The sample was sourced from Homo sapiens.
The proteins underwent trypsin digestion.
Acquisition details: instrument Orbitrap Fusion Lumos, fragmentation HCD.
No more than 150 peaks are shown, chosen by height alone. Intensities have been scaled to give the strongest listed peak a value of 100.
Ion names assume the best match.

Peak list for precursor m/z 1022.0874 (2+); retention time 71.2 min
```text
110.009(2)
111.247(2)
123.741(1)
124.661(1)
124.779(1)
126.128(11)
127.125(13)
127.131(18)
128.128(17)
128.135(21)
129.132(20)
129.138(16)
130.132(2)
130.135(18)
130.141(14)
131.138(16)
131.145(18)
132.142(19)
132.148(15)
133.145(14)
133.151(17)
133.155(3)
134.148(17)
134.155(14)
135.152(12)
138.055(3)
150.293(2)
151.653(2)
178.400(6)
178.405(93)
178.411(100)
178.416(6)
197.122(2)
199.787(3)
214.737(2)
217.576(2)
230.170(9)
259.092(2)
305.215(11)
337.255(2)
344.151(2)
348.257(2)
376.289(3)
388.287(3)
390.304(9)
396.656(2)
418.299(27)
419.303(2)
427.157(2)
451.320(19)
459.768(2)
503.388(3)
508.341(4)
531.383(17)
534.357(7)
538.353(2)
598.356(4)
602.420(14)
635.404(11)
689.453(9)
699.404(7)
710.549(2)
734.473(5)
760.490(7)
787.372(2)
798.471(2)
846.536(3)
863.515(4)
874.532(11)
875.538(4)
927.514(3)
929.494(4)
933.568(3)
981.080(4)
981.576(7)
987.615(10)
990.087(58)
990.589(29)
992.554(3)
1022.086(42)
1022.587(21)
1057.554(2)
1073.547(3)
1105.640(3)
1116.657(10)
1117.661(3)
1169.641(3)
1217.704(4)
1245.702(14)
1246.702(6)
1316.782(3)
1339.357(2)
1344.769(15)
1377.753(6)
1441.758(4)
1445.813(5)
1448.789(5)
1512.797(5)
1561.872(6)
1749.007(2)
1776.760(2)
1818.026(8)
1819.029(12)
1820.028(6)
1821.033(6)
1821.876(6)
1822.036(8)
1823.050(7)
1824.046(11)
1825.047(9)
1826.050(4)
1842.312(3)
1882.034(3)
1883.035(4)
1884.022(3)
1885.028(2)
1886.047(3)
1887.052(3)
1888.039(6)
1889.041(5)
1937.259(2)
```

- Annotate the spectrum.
  tag reporter	126.13
tag reporter	127.13
tag reporter	127.13
tag reporter	128.13
tag reporter	128.14
tag reporter	129.13
tag reporter	129.14
tag reporter	130.13
tag reporter	130.14
tag reporter	130.14
tag reporter	131.14
tag reporter	131.15
tag reporter	132.14
tag reporter	132.15
tag reporter	133.15
tag reporter	133.15
tag reporter	133.16
tag reporter	134.15
tag reporter	134.16
tag reporter	135.15
tag ion	305.22
a1	390.30
b1	418.30
b1 M+1	419.30
y1	451.32
a2	503.39
b2	531.38
y2-CH4SO	534.36
y2	598.36
b3	602.42
y3-CH4SO	635.40
b4	689.45
y3	699.40
y4-CH4SO	734.47
b5	760.49
y4	798.47
a6	846.54
y5-CH4SO	863.52
b6	874.53
b6 M+1	875.54
y5	927.51
b7	987.62
parent-CH4SO++	990.09
parent-CH4SO++ M+1	990.59
y6-CH4SO	992.55
parent++	1022.09
parent++ M+1	1022.59
y7-CH4SO	1105.64
b8	1116.66
b8 M+1	1117.66
y7	1169.64
a9	1217.70
b9	1245.70
b9 M+1	1246.70
a10	1316.78
b10	1344.77
y10-CH4SO	1377.75
y10	1441.76
b11	1445.81
y11-CH4SO	1448.79
y11	1512.80
y12-CH4SO	1561.87

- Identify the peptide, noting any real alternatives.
    [+304.2071]-LLASANLEEVTM[+15.9949]K[+304.2071] | secure